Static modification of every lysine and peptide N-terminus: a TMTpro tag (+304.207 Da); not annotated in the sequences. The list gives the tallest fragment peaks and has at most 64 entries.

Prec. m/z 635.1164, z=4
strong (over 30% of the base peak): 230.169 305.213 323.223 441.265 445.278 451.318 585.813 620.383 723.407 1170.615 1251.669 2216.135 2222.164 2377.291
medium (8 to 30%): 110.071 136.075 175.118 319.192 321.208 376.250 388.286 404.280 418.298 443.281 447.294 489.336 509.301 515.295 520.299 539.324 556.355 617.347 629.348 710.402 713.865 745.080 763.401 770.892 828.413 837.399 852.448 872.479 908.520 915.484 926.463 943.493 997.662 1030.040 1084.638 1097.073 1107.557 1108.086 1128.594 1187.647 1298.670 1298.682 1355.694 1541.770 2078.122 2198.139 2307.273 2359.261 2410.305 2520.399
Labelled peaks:
451.32  y1
997.66  y3
556.36  y4++
620.38  y6++
723.41  b3
943.49  b5
1170.62  b7
585.81  b7++
1298.68  b8
1355.69  b9
713.87  b10++
770.89  b11++
763.40  b4-NH3
926.46  b5-NH3
136.08  immonium Y
305.21  tag ion
Putative peptide: RFDGYLNQGANNKK - confident
Calculated mass: 2536.4332 Da
Error: +1.3 ppm
Share of listed intensity explained: 34%
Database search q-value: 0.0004
Organism: Mus musculus
Precursor neutral mass: 2536.436 Da
Stretches of unproven order: R1-D3, G4-Y5, L6-N7, N12-K13

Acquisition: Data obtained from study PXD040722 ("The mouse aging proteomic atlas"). Species of origin: Mus musculus. Sample details: strain: C57BL/6J; genotype: wild type; mixed in run: ages 6, 15, 24 and 30 months. Cleaved with trypsin. Spectra from Orbitrap Fusion Lumos.